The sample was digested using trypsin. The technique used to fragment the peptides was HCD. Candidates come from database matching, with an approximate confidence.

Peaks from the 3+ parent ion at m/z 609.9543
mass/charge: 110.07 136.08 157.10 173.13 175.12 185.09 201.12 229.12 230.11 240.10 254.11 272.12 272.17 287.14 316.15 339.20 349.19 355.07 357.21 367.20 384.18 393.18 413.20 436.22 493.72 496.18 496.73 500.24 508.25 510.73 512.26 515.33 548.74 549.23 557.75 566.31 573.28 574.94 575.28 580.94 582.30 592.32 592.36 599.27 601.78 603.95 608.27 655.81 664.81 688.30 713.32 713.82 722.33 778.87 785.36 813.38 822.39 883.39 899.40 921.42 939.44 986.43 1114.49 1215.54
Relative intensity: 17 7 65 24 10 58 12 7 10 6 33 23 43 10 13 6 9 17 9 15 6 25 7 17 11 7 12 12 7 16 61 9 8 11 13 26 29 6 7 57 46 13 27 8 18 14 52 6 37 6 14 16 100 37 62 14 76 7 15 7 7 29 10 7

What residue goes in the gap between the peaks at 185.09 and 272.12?
Between the peaks lies a gap of 87.03, matching serine (S), for which the residue mass is 87.03.

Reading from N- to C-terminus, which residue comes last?
Residue: arginine (R).

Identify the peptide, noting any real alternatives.
* SPSIDLTQSNPDHSSSR [very strong, 99%]

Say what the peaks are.
110.07 [imm(H)]; 157.10 [a2]; 173.13 [internal SI-CO]; 175.12 [y1]; 185.09 [b2]; 201.12 [internal SI]; 229.12 [internal ID]; 230.11 [internal TQ]; 254.11 [b3-H2O]; 272.12 [b3]; 287.14 [y5^2+]; 316.15 [internal SID]; 349.19 [y3]; 367.20 [b4-H2O]; 384.18 [y7-H2O^2+]; 393.18 [y7^2+]; 413.20 [internal PSID]; 436.22 [y4]; 493.72 [y9^2+]; 500.24 [b5]; 548.74 [y10-H2O^2+]; 549.23 [y10-NH3^2+]; 557.75 [y10^2+]; 573.28 [y5]; 580.94 [y16^3+]; 599.27 [y11-H2O^2+]; 603.95 [precursor-H2O^3+]; 608.27 [y11^2+]; 655.81 [y12-H2O^2+]; 664.81 [y12^2+]; 688.30 [y6]; 713.32 [y13-H2O^2+]; 713.82 [y13-NH3^2+]; 722.33 [y13^2+]; 778.87 [y14^2+]; 785.36 [y7]; 813.38 [y15-H2O^2+]; 822.39 [y15^2+]; 899.40 [y8]; 986.43 [y9]; 1114.49 [y10]; 1215.54 [y11]